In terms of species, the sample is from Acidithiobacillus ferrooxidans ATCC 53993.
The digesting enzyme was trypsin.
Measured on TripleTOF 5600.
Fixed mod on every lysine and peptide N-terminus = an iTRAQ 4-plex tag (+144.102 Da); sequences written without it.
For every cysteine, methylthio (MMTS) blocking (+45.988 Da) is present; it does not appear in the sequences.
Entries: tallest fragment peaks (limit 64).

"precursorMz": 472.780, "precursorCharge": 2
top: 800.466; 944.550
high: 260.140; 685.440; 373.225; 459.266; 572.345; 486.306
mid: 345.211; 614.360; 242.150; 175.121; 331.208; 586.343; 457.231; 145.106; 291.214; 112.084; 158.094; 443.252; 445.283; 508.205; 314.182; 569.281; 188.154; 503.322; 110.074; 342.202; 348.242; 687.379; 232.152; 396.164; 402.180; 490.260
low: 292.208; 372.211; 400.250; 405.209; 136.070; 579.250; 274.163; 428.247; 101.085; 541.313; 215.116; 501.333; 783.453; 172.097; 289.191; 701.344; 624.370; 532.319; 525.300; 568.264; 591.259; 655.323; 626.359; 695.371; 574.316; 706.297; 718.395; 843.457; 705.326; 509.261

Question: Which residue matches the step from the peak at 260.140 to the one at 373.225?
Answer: gap=113.085; residue=leucine or isoleucine (L/I); residue mass=113.084

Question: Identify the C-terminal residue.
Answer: The residue is arginine (R).

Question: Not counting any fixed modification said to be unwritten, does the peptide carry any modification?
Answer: No, nothing to report.

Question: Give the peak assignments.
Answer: y1-NH3 (158.094), y1 (175.121), y2-NH3 (215.116), b1 (260.140), y3-NH3 (314.182), y3 (331.208), b2 (373.225), y4 (459.266), b3 (486.306), y5 (572.345), b4 (614.360), y6 (685.440)

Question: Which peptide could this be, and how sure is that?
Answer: DLIQVGR
Confidence in the match: very high, 99%

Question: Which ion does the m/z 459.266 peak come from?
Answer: At m/z 459.266 the ion is y4, which denotes the last 4 residues (QVGR), charge 1+.

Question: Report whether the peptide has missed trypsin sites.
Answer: Missed cleavages: none.

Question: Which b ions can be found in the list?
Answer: b1, b2, b3 and b4.